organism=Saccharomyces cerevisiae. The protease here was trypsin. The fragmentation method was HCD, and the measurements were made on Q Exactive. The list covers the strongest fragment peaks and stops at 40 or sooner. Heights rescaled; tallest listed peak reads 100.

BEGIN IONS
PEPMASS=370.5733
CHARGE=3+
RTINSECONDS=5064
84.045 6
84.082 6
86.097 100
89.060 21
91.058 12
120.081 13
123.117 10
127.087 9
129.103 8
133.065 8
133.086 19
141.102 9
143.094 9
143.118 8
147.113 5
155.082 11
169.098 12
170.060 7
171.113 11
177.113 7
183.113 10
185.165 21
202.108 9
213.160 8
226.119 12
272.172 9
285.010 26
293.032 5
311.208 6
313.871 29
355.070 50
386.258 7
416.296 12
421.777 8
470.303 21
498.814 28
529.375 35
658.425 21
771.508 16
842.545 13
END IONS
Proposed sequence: LGPALEILRK
Confidence in the match: 0.99
Mods: none
Matched intensity: 55%
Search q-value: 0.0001
Protein: RNA polymerase-associated protein CTR9 (CTR9, P89105)
Precursor neutral mass: 1108.698 Da
Residues whose order the peaks leave open: E6-I7, L8-R9
Matched peaks: 86.097 L/I immonium | 313.871 y8³⁺ | 498.814 y9²⁺ | 470.303 y8²⁺ | 658.425 y5 | 771.508 y6 | 842.545 y7 | 226.119 internal-GPA | 169.098 internal-PA | 416.296 y3 | 171.113 b2 | 155.082 internal-GP | 127.087 internal-GP-CO | 141.102 internal-PA-CO | 129.103 y1-H2O | 421.777 y7²⁺ | 143.118 a2 | 386.258 y6²⁺ | 84.045 E-H2O immonium | 84.082 K-NH3 immonium | 147.113 y1